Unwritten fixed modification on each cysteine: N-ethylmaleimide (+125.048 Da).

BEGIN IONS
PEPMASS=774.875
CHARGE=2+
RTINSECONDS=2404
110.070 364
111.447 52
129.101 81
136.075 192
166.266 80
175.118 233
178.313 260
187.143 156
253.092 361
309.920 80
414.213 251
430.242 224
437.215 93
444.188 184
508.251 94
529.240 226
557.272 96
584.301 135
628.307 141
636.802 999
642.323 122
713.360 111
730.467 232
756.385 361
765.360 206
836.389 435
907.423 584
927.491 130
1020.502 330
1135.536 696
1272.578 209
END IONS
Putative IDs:
1. YIHDLAAYGDGTPR [99%]
Modified residues: none
Share of listed intensity explained: 68%
Measured neutral mass: 1547.735 Da
Order not shown by the fragments: Y1-I2, A7-D10, G11-P13
Marked peaks:
636.802 y12(2+)
1135.536 y11
907.423 y9
836.389 y8
110.070 immonium H
253.092 internal HD
1020.502 y10
414.213 b3
175.118 y1
529.240 b4
430.242 y4
136.075 immonium Y
642.323 b5
713.360 b6
437.215 internal HDLA

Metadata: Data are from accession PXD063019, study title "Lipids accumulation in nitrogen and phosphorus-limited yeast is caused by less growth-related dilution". The study covers Yarrowia lipolytica and Rhodotorula toruloides. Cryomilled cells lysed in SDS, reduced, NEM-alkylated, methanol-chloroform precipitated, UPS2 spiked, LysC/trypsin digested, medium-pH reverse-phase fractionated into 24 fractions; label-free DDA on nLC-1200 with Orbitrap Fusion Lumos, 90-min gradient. Experimental condition: strain: IFO0880; material: cells; method: label-free data-dependent acquisition, Orbitrap Fusion Lumos. The proteins underwent trypsin digestion. Fragmentation method: HCD.